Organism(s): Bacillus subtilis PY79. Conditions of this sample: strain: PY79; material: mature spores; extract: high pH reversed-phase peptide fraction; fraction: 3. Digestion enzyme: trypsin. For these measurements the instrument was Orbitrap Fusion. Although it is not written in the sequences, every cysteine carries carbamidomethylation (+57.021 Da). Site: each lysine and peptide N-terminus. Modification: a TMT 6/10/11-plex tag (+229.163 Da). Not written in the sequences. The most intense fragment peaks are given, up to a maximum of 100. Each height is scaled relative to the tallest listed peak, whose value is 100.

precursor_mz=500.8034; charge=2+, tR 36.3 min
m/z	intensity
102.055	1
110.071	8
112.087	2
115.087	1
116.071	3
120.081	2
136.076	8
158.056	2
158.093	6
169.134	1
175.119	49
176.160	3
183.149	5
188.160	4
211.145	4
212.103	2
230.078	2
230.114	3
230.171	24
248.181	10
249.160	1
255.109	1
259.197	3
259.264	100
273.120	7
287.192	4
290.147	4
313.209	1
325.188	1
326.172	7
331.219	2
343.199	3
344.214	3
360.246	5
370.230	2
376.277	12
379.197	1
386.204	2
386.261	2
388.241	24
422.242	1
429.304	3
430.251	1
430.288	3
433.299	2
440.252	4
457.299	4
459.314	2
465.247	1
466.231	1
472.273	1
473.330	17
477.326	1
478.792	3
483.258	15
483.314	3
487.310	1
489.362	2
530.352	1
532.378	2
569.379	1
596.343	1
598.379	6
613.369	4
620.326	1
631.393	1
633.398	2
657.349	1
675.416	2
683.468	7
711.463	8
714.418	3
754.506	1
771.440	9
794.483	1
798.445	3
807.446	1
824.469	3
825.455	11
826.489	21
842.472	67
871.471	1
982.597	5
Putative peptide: GTLPLDR
Confidence: 0.95
PTMs: only the fixed ones; Calculated monoisotopic mass: 999.5916 Da; Error: +0.7 ppm; Backbone bonds with an ion: 5 of 6; Residues whose order the peaks leave open: L3-P4
Interpreted peaks:
* 112.087 = immonium R-NH3
* 158.093 = y1-NH3
* 175.119 = y1
* 230.171 = tag ion
* 259.197 = a1
* 273.120 = y2-NH3
* 287.192 = b1
* 290.147 = y2
* 326.172 = internal PLD
* 360.246 = a2
* 370.230 = b2-H2O
* 386.204 = y3-NH3
* 388.241 = b2
* 473.330 = a3
* 483.258 = y4-NH3
* 483.314 = b3-H2O
* 596.343 = y5-NH3
* 598.379 = b4
* 613.369 = y5
* 683.468 = a5
* 711.463 = b5
* 714.418 = y6
* 826.489 = b6